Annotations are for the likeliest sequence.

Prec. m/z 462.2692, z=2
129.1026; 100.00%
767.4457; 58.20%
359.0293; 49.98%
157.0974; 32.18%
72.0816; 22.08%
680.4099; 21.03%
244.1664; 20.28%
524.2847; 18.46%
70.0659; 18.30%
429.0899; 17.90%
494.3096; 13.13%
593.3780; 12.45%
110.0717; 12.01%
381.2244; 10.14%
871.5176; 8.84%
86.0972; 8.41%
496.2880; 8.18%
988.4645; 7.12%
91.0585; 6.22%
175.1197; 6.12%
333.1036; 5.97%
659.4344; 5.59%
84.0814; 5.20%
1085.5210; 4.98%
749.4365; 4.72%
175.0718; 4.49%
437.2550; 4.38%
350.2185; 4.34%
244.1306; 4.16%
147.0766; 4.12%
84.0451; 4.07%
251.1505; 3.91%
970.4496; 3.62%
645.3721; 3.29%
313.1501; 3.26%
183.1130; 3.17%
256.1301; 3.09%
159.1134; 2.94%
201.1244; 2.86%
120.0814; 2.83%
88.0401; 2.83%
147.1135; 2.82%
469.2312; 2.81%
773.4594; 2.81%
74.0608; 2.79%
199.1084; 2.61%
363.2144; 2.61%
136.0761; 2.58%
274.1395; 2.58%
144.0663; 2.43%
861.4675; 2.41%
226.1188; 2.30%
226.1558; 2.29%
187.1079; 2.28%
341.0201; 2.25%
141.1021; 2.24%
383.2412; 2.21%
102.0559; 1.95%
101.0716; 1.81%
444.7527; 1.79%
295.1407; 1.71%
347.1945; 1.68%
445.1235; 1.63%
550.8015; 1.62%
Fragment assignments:
70.0659 P immonium
72.0816 V immonium
84.0814 K-NH3 immonium
86.0972 L/I immonium
110.0717 H immonium
129.1026 a2
147.0766 internal-SS-CO
147.1135 y1
157.0974 b2
159.1134 internal-VS-CO
175.0718 internal-SS
187.1079 internal-VS
226.1188 b3-H2O
226.1558 y2-H2O
244.1306 b3
244.1664 y2
251.1505 internal-IH
256.1301 internal-VSS-H2O
274.1395 internal-VSS
313.1501 b4-H2O
350.2185 internal-VIH
363.2144 y3-H2O
381.2244 y3
437.2550 internal-SVIH
494.3096 y4
593.3780 y5
680.4099 y6
749.4365 y7-H2O
767.4457 y7
Best match: GVSSVIHPK
Estimated confidence: very high, 99%
Backbone bonds with an ion: 7 of 8
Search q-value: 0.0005
Protein: Oxygen-dependent coproporphyrinogen-III oxidase, mitochondrial (CPOX, P36551)
Position in protein: 242-250
Protein's organism: Homo sapiens
Residues the ladder does not order: G1-V2

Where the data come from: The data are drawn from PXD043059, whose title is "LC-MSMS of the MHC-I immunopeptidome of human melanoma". Taxonomy: Homo sapiens. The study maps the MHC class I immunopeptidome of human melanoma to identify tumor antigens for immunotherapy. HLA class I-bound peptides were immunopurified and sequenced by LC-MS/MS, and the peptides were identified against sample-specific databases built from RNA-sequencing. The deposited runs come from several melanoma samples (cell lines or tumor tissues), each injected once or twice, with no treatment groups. The peptides were not produced by a protease digestion step. The instrument in this experiment was orbitrap.